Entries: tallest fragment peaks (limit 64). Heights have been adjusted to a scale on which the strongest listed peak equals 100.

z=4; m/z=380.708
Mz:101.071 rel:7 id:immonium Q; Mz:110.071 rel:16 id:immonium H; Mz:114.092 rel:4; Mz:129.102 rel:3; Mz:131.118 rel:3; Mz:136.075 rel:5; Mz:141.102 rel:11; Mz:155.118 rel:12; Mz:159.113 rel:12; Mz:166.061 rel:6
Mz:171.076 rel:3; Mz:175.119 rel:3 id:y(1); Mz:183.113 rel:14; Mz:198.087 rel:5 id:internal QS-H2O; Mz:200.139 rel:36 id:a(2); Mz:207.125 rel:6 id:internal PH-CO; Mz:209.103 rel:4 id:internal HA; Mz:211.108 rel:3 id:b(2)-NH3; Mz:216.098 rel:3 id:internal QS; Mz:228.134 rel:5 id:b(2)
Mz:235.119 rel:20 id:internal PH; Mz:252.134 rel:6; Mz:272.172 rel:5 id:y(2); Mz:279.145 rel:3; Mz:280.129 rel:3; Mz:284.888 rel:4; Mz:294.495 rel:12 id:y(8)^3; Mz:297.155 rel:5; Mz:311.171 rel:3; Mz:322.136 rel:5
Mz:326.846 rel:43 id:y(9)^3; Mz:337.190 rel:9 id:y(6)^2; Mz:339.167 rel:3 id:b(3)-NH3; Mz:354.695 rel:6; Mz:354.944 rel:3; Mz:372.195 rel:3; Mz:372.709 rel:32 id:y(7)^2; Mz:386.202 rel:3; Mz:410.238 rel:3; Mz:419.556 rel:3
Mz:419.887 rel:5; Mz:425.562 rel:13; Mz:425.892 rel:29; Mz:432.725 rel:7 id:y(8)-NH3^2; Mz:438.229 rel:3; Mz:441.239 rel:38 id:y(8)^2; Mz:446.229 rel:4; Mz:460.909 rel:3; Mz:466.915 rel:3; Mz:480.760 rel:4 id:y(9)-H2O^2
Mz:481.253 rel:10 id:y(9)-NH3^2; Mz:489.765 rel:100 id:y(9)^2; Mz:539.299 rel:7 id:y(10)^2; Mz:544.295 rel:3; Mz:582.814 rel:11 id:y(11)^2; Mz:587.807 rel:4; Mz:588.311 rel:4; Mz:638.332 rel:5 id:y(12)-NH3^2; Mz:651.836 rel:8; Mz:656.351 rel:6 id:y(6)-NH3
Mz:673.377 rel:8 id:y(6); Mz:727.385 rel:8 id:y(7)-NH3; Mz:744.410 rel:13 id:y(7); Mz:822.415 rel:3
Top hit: NLQSVPHASASRPR (confidence 0.99)
Elemental formula: C63H106N24O20
Bond coverage: 9 of 13

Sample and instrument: The sample was taken from Homo sapiens. Conditions of this sample: material: high density lipoprotein (HDL) particles; clinical group: chronic heart failure, NYHA class IIIb; fraction: SCX salt step 50 mM; method: 2D SCX/RP LC-MS/MS, Q Exactive. Fragmentation mode: HCD.